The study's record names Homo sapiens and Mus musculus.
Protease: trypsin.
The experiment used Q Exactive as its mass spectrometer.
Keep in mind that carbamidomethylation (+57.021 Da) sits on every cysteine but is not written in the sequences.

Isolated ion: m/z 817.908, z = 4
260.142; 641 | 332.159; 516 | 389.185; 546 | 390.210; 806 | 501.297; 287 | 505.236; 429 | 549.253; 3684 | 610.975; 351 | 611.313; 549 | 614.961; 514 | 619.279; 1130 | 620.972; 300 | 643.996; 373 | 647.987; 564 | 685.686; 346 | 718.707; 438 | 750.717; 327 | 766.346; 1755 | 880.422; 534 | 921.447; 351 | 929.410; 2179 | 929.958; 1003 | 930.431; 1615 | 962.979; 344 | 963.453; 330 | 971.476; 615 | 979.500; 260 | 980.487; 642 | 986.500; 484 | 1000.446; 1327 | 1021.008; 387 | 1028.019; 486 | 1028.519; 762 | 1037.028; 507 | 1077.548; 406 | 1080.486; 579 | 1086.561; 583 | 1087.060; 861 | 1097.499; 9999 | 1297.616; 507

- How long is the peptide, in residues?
  A total of 29 residues.

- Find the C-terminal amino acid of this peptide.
  R, arginine.

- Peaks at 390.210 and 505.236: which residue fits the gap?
  The two peaks differ by 115.026; this matches aspartate (D), residue mass 115.027.

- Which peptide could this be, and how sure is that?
  MKETAENYLGHTAKNAVITVPAYFNDSQR - 99%

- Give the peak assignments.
  390.210: y3
505.236: y4
619.279: y5
766.346: y6
929.410: y7
1000.446: y8
1097.499: y9
549.253: y9(2+)
1297.616: y11
260.142: b2
389.185: b3
880.422: b16(2+)
929.958: b17(2+)
986.500: b18(2+)
1037.028: b19(2+)
1086.561: b20(2+)
921.447: b17-17(2+)
1028.019: b19-18(2+)
1028.519: b19-17(2+)
1077.548: b20-18(2+)
332.159: int. PAY
1087.060: b20(2+) iso1

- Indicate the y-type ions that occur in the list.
  y3, y4, y5, y6, y7, y8, y9 and y11.

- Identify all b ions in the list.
  b2, b3, b16, b17, b18, b19 and b20.

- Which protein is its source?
  Stress-70 protein, mitochondrial (HSPA9, P38646, Homo sapiens), residues 174 to 202 (shared; other genes: 1).